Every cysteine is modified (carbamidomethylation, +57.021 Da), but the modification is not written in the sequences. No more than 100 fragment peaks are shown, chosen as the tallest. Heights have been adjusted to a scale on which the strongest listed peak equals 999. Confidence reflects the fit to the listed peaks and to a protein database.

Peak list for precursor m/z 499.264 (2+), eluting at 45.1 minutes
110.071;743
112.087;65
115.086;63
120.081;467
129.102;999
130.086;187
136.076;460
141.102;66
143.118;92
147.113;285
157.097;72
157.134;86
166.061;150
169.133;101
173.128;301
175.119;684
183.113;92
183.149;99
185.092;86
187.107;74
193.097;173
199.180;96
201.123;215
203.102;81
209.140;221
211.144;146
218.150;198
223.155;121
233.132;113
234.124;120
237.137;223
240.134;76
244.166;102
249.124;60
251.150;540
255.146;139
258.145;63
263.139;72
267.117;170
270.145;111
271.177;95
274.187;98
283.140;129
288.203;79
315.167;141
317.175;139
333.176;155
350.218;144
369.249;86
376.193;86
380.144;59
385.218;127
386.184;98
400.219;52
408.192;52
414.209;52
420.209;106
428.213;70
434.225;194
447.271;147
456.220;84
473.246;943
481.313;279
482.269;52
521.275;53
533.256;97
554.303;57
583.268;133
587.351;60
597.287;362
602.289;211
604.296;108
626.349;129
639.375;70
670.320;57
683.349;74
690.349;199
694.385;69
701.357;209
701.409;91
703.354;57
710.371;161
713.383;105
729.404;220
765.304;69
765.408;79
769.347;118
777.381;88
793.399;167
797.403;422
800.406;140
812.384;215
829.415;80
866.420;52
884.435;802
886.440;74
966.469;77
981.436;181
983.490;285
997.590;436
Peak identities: 147.113 y1+, 218.150 y2+, 333.176 y3+, 434.225 y4+, 597.287 y5+, 710.371 y6+, 797.403 y7+, 884.435 y8+, 201.123 b2+, 129.102 y1-H2O+, 130.086 y1-NH3+, 315.167 y3-H2O+, 866.420 y8-H2O+, 183.113 b2-H2O+, 270.145 b3-H2O+, 173.128 a2+, 380.144 int YTD, 136.076 imm. Y
Candidate peptides:
1. ISSLYTDAK (confident, 99%)
PTMs: none
Cleavages seen: 8 of 8
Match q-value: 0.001

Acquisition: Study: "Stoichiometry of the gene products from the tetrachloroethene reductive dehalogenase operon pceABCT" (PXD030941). Protease used: trypsin. Acquisition was done on Orbitrap Exploris 480.